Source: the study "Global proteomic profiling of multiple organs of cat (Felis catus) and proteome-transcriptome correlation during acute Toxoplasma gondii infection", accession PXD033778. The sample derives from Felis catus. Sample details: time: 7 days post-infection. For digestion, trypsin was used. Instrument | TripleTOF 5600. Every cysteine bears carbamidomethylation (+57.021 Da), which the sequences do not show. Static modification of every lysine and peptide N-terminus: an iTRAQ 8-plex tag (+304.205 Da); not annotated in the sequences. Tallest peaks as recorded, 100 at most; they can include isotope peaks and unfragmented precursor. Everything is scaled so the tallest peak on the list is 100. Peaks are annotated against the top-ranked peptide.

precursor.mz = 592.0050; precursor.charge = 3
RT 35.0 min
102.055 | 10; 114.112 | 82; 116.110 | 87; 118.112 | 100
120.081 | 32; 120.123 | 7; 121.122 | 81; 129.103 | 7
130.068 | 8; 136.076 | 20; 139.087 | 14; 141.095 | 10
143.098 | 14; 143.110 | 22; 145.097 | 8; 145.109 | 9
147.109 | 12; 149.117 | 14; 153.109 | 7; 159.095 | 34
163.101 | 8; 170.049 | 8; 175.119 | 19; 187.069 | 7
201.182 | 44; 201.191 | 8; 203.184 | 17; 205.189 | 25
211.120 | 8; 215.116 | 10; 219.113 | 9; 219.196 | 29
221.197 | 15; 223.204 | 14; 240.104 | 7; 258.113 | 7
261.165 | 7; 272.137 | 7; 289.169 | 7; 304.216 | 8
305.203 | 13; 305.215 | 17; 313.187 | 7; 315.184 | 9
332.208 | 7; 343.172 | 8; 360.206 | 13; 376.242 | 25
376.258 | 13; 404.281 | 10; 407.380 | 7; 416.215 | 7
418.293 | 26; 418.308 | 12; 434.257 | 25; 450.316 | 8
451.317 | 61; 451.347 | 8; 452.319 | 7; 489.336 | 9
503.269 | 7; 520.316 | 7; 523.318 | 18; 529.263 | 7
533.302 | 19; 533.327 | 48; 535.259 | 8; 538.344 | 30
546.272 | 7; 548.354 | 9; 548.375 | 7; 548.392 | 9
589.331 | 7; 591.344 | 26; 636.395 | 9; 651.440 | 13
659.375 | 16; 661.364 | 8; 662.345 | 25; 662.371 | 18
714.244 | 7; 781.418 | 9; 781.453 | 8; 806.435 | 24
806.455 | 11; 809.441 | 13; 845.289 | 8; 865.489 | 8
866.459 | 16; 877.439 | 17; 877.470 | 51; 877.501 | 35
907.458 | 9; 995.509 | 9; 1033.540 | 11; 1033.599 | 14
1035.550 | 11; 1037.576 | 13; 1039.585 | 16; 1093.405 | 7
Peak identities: 102.055 (imm E), 114.112 (reporter), 116.110 (reporter), 118.112 (reporter), 120.123 (reporter), 121.122 (reporter), 261.165 (y2-NH3 2+), 305.215 (tag ion), 418.293 (b1), 451.317 (y1), 452.319 (y1 13C), 533.327 (b2), 538.344 (y2), 651.440 (y3), 662.371 (b3), 809.441 (b4), 866.459 (b5), 995.509 (b6)
Candidates, best first:
#1 LDEFGEQLSK (confidence 90%)
Monoisotopic mass: 1772.9770 Da
Intensity explained: 37%
Bonds covered: 9 of 9
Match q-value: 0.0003